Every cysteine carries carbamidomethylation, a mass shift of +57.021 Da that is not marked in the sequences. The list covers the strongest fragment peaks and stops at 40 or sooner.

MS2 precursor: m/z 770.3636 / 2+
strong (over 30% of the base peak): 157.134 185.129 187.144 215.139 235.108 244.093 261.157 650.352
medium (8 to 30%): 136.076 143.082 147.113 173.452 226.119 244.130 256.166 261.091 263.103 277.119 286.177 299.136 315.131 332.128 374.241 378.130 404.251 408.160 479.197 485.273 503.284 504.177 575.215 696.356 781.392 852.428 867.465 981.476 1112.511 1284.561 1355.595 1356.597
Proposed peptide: IAAGDMEAMFELNK (99%)
Modified residues: none
Molecular formula: C66H106N16O22S2
Precursor mass error: +1.1 ppm
Explained intensity: 67%
Bonds covered: 11 of 13
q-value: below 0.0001
Protein match: Small ribosomal subunit protein uS14 (rpsN, Q8RIG9)
Location: 31-44
Peaks accounted for: 143.082 [int(AA)], 147.113 [y1+], 157.134 [a2+], 185.129 [b2+], 244.093 [int(AGD)], 244.130 [y2-NH3+], 256.166 [b3+], 261.091 [int(ME)], 261.157 [y2+], 277.119 [int(FE)], 315.131 [int(AAGD)], 332.128 [int(MEA)], 374.241 [y3+], 408.160 [int(MFE)], 479.197 [int(EAMF)], 485.273 [y4-H2O+], 503.284 [y4+], 650.352 [y5+], 781.392 [y6+], 852.428 [y7+], 981.476 [y8+], 1112.511 [y9+], 1284.561 [y11+], 1355.595 [y12+], 1356.597 [y12+ iso1]

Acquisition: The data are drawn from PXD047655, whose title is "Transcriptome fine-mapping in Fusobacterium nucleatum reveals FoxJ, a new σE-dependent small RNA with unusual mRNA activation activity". Sample: Fusobacterium nucleatum subsp. nucleatum ATCC 23726. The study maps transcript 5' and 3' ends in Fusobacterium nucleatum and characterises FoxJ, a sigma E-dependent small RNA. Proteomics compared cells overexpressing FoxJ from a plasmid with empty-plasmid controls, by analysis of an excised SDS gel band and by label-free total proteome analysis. Sample details: strain: ATCC 23726; material: cells; genome: NZ_CP028109.1. Proteolysis: trypsin. MS/MS on Orbitrap Fusion, fragmentation by HCD.